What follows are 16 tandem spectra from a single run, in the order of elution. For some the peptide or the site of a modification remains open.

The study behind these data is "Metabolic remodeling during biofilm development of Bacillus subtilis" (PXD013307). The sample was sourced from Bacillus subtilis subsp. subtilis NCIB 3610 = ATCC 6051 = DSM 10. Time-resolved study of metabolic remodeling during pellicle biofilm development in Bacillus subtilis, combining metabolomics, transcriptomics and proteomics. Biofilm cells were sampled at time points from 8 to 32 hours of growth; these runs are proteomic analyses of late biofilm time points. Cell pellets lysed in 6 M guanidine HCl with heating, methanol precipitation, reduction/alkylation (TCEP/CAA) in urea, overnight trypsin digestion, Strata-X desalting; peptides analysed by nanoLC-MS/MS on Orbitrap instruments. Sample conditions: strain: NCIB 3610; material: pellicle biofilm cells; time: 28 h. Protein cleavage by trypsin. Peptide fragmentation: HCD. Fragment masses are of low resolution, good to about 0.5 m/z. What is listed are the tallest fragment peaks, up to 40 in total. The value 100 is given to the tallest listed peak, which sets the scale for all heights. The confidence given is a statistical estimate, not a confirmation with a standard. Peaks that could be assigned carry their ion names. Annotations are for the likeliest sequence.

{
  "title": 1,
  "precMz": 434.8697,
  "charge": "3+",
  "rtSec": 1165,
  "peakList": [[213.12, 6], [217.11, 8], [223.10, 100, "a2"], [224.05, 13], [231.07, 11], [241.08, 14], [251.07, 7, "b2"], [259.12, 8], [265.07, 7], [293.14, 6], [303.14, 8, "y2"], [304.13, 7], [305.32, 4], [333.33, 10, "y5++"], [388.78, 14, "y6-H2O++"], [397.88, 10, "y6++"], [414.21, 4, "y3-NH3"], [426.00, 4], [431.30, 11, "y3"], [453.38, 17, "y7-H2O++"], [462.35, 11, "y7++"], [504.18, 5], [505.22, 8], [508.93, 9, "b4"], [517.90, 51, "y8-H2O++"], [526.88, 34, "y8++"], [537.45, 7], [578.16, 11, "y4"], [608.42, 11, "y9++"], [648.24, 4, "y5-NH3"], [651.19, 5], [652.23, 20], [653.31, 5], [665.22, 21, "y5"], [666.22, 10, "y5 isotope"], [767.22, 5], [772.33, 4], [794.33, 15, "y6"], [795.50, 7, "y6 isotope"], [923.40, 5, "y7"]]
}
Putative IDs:
1. SYEEESFQRK, probability 99%
Elemental formula: C56H83N15O21
Bonds covered: 8 of 9
Species: Bacillus subtilis

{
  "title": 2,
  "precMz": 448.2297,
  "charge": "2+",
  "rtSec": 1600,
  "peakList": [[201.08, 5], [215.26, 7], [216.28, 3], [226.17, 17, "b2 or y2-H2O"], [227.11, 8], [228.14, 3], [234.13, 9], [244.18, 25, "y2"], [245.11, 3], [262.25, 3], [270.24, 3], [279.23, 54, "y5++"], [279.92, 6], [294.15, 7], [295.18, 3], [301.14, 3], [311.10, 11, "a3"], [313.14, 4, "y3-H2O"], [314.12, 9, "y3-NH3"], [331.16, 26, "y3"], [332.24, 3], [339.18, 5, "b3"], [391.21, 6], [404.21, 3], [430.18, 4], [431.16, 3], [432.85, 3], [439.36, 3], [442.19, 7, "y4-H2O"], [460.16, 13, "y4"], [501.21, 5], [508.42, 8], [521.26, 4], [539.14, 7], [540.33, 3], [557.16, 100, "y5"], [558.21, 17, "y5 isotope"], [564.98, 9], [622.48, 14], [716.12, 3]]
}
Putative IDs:
1. (-17.03)-QNLPESPK, probability 99%
Elemental formula: C39H62N10O14
Bonds covered: 4 of 7
Species: Bacillus subtilis

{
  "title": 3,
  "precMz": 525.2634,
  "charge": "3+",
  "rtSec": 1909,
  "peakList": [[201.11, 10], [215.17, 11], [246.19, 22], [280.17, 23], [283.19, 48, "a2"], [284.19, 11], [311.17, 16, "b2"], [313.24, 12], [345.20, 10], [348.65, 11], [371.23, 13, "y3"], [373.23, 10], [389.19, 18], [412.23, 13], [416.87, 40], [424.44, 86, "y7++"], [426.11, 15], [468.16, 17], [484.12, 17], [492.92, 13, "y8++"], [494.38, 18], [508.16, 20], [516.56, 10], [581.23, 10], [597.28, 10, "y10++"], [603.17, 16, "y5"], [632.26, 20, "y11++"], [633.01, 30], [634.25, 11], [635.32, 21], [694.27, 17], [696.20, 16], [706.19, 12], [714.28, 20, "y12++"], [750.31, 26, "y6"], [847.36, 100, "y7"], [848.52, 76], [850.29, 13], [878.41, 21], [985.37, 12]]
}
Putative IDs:
1. FYAAHHPFTMPVR, probability 99%
Elemental formula: C75H104N20O16S
Bonds covered: 8 of 12
Species: Bacillus subtilis

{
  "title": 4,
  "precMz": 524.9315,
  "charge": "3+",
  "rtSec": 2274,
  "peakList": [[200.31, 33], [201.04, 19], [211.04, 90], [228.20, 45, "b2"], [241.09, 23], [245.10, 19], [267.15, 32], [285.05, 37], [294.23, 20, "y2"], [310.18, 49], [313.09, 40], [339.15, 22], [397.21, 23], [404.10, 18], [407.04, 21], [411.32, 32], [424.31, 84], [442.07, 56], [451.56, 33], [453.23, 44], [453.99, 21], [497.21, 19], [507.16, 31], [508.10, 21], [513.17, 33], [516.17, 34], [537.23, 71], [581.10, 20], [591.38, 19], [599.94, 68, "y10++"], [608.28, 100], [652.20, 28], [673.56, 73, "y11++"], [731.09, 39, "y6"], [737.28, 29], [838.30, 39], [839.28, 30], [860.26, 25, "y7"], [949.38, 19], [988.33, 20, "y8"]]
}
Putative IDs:
1. NIFPIQEGDQHFK, probability 99%
Elemental formula: C72H105N19O21
Bonds covered: 6 of 12
Species: Bacillus subtilis

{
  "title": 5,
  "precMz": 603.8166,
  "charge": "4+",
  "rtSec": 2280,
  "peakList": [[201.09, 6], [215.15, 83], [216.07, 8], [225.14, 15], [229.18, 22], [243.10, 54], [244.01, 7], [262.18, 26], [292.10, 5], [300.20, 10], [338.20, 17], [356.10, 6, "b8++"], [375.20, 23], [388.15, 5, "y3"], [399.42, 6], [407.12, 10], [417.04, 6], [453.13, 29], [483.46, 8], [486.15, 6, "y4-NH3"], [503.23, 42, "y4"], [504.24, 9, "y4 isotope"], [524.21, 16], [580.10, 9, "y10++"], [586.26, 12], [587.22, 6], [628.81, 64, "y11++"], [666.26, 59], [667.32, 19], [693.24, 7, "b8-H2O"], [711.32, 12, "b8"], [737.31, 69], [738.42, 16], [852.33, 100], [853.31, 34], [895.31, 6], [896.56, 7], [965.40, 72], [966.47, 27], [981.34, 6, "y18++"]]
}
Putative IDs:
1. AGVHSGDSIAVYPPQSLTEDIKK, probability 90%
Elemental formula: C106H170N28O36
Bonds covered: 6 of 22
Species: Bacillus subtilis

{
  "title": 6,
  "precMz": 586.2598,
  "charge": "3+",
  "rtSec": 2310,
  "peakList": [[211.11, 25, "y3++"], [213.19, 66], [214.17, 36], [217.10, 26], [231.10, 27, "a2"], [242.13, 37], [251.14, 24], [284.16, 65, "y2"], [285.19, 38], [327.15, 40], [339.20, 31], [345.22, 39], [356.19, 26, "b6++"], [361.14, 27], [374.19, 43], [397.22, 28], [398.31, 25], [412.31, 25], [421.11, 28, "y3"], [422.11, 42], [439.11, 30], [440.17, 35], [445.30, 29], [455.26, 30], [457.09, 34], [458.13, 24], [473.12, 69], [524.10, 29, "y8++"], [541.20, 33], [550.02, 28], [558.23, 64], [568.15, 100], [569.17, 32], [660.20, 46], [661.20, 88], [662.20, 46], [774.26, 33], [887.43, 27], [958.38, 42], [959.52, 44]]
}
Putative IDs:
1. EEMSSFFDYSIHHK, probability 60%
2. none of these, probability 40%

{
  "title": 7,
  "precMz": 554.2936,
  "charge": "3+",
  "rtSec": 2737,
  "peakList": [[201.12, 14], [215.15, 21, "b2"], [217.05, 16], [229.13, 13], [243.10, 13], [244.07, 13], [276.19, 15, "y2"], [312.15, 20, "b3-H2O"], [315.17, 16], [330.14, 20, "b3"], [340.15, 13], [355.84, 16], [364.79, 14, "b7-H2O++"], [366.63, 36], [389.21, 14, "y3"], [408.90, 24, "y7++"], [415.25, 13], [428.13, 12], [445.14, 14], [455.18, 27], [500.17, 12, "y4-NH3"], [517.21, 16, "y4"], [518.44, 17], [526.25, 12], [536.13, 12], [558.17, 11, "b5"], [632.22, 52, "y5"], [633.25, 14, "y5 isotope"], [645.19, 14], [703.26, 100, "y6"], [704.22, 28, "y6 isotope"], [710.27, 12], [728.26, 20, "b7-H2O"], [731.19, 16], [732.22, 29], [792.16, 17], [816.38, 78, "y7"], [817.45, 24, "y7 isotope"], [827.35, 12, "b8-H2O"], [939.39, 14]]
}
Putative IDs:
1. ITDIDTSVLADQLEK, probability 99%
Elemental formula: C71H121N17O28
Bonds covered: 9 of 14
Species: Bacillus subtilis

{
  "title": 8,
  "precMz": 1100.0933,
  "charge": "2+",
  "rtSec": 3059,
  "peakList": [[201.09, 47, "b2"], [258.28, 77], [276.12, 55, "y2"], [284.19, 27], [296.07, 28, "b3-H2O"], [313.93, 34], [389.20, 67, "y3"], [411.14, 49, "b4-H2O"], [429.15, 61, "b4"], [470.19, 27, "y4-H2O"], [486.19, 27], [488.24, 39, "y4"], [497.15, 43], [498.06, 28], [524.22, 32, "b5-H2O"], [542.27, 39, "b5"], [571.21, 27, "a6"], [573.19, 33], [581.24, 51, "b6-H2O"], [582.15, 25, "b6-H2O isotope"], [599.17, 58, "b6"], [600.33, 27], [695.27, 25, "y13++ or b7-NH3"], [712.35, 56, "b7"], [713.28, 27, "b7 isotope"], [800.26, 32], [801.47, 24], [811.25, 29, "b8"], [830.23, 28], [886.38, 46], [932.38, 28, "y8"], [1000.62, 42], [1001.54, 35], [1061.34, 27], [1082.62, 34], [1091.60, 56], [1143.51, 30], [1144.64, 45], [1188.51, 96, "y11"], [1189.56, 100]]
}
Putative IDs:
1. EALDLGLVSIGAKDEAEVIEK, probability 99%
Elemental formula: C96H163N23O35
Bonds covered: 11 of 20
Species: Bacillus subtilis

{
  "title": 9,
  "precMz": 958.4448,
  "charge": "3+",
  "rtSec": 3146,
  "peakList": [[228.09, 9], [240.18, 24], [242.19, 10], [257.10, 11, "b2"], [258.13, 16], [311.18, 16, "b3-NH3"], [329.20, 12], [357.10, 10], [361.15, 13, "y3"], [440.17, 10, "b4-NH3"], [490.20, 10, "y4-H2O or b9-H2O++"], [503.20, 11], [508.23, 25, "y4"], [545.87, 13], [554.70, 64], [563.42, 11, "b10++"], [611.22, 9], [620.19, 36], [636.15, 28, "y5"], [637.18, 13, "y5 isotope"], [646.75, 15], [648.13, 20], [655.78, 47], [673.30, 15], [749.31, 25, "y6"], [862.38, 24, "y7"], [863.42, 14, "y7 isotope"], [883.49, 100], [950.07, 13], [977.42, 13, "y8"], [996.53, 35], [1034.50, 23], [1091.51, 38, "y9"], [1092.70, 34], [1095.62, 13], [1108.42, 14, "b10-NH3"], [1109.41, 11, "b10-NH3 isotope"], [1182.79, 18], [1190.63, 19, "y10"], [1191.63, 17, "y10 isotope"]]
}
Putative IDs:
1. QQAESSDHNQMAVQEVNDLIQFADR, probability 90%
Elemental formula: C118H185N37O45S
Bonds covered: 10 of 24
Species: Bacillus subtilis

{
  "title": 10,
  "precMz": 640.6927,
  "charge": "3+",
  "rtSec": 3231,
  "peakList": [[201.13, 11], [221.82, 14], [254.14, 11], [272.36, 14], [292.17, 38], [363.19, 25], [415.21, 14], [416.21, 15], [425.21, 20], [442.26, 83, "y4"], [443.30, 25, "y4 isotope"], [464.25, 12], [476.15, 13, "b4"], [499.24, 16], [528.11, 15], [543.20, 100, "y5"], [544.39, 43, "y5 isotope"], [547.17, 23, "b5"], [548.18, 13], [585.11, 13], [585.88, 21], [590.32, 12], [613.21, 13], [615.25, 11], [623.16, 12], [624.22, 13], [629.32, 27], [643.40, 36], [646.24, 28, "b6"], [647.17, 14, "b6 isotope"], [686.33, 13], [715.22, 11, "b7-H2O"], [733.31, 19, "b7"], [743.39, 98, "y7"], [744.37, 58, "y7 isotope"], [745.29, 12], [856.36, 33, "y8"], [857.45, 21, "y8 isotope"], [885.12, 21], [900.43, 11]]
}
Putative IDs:
1. AIYQAVSPSFLTVTPGIR, probability 90%
Elemental formula: C89H142N22O25
Bonds covered: 8 of 17
Species: Bacillus subtilis

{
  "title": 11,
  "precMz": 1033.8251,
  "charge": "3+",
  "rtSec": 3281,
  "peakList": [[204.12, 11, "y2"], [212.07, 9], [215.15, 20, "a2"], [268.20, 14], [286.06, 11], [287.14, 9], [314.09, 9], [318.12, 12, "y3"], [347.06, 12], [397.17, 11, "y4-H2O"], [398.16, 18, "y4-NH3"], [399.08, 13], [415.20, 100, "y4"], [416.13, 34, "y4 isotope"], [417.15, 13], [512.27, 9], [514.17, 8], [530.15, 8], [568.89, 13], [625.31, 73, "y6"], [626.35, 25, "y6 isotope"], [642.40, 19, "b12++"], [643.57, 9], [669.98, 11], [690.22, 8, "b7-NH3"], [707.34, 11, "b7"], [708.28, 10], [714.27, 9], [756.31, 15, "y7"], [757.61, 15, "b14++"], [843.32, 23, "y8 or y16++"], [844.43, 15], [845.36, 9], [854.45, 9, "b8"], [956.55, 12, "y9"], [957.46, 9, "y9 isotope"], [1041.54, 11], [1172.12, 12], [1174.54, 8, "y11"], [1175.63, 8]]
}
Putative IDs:
1. EIGGNVHFENGEMVVDPTSMISMPLPNGK, probability 90%
Elemental formula: C133H211N35O44S3
Bonds covered: 11 of 28
Species: Bacillus subtilis

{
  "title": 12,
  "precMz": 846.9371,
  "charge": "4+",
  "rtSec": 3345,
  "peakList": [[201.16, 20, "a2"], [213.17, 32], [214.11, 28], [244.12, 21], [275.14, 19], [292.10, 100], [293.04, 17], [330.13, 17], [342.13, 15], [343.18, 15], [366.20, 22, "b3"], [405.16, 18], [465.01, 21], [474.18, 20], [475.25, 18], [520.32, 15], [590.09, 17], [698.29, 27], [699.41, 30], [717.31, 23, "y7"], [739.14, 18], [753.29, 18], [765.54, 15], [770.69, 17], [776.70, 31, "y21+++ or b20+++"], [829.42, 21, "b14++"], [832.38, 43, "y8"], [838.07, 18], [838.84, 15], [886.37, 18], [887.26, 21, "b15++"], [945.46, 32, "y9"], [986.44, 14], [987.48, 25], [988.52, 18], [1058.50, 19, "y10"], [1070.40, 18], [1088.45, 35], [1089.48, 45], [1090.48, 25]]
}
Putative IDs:
1. LDHVVQVHEEQTQNDKLEALIIDAAEEAVK, probability 90%
Elemental formula: C146H238N40O52
Bonds covered: 7 of 29
Species: Bacillus subtilis

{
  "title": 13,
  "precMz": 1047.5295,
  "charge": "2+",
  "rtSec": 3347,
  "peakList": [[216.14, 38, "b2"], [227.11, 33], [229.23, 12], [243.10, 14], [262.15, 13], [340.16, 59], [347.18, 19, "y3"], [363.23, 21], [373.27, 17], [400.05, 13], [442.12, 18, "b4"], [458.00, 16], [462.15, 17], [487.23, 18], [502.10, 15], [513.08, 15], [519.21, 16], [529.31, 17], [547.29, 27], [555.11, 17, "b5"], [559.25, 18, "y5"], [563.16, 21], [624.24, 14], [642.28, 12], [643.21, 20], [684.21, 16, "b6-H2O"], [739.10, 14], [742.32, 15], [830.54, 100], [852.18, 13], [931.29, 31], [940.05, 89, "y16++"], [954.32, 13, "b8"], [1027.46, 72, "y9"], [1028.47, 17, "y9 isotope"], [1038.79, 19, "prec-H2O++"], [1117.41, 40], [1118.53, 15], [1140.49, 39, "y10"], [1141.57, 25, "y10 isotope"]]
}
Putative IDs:
1. SQPELFHDLPLEEVIGDR, probability 90%
2. ALTNFLVSMGETPGLTAEDK, probability 5%
Different peptides fit this precursor.
Elemental formula: C93H144N24O31
Bonds covered: 7 of 17
Species: Bacillus subtilis

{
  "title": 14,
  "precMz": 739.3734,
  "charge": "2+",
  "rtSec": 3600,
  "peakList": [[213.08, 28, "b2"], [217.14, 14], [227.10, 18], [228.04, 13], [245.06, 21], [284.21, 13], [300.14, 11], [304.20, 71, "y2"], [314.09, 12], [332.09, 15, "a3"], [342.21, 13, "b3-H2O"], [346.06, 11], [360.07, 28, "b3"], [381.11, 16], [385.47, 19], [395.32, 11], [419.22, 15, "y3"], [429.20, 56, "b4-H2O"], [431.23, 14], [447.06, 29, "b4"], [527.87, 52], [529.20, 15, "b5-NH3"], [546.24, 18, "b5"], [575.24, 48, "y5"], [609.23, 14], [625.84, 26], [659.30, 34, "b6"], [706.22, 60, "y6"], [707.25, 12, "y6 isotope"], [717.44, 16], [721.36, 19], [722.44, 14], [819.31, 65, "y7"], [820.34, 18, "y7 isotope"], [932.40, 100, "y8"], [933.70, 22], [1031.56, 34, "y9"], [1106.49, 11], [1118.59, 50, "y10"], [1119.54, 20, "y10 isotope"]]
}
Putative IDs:
1. DPFSVLIMGVDER, probability 99%
Elemental formula: C65H104N16O21S
Bonds covered: 9 of 12

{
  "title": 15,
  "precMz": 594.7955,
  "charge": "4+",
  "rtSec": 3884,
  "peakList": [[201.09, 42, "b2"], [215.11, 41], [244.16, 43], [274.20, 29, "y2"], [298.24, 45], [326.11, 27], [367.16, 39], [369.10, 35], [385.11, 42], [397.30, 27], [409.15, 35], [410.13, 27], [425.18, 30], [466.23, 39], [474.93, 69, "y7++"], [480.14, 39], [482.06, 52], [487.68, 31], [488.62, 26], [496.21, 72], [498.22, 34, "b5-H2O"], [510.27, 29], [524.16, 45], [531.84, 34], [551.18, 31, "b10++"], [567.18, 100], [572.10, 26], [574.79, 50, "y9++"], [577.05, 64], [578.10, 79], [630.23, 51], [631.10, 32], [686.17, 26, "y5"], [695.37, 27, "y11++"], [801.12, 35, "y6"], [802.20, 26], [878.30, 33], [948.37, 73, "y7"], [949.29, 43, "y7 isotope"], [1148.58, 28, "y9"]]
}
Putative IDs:
1. SITTIVNEELQSIFDDC(+57.02)HVR, probability 90%
Elemental formula: C101H162N28O36S
Bonds covered: 8 of 19
Species: Bacillus subtilis

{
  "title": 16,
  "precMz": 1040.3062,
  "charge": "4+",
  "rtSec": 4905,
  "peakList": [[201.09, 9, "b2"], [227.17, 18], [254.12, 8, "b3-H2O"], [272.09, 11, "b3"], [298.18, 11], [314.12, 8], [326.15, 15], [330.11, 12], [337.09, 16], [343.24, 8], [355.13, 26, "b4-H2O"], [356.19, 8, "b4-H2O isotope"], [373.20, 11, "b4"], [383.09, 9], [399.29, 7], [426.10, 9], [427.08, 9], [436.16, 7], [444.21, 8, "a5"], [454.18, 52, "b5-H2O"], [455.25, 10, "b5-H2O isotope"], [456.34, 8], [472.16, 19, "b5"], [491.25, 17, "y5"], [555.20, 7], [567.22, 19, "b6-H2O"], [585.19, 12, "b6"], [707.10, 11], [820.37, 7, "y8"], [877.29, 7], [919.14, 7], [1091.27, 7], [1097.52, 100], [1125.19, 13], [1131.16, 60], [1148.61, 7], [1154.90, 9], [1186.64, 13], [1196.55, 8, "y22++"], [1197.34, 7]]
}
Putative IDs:
1. EAATVIIATPVEQTLVMLEELAHSGIEHELLITDVGSTK, probability 90%
Elemental formula: C183H305N45O62S
Bonds covered: 8 of 38
Species: Bacillus subtilis